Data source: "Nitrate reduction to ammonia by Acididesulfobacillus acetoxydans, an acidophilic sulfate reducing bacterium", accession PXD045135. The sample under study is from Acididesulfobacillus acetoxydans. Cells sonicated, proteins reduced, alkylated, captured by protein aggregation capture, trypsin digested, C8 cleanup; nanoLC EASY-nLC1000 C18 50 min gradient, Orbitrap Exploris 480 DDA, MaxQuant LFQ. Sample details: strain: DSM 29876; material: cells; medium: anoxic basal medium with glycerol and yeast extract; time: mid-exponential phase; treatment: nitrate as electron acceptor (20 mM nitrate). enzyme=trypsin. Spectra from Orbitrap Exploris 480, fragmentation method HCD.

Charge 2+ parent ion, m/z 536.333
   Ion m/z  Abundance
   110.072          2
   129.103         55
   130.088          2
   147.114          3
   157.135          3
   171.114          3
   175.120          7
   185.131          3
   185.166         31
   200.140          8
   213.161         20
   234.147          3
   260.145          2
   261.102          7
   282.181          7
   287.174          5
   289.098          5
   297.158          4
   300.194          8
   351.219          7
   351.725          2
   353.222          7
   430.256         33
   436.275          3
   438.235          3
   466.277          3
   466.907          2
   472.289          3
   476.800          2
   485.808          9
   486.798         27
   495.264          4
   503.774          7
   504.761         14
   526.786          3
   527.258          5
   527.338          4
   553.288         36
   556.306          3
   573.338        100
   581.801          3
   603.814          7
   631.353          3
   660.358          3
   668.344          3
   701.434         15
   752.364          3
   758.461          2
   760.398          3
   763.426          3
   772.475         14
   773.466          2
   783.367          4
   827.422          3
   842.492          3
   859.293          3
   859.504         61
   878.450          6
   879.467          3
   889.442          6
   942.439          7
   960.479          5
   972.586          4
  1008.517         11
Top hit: VLSAKPLSRT
P(correct): 99%
Also possible: none close
Modifications: none
Chemical formula: C47H86N14O14
Share of listed intensity explained: 56%
Bond coverage: 6 of 9
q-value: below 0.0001
Protein match: Glycerol kinase (glpK, A0A8S0WKX7)
Protein positions: 492-501
Taxon: Acididesulfobacillus acetoxydans
Precursor neutral mass: 1070.651 Da
Order taken from the database: P6-R9
Fragment ions:
185.17 a2
200.14 int(AK)
213.16 b2
282.18 b3-18
287.17 y5(2+)
300.19 b3
351.22 y6(2+)
353.22 b4-18
430.26 y8(2+)
476.80 b9(2+)
486.80 y9(2+)
556.31 y5-17
573.34 y5
701.43 y6
772.48 y7
859.50 y8
972.59 y9
Probable co-eluting peptide: IAEESIQQR, charge 2, m/z 537.29; its peaks: y1 175.12, b2 185.13, y5 631.35, y6 760.40, y7 889.44, y8 960.48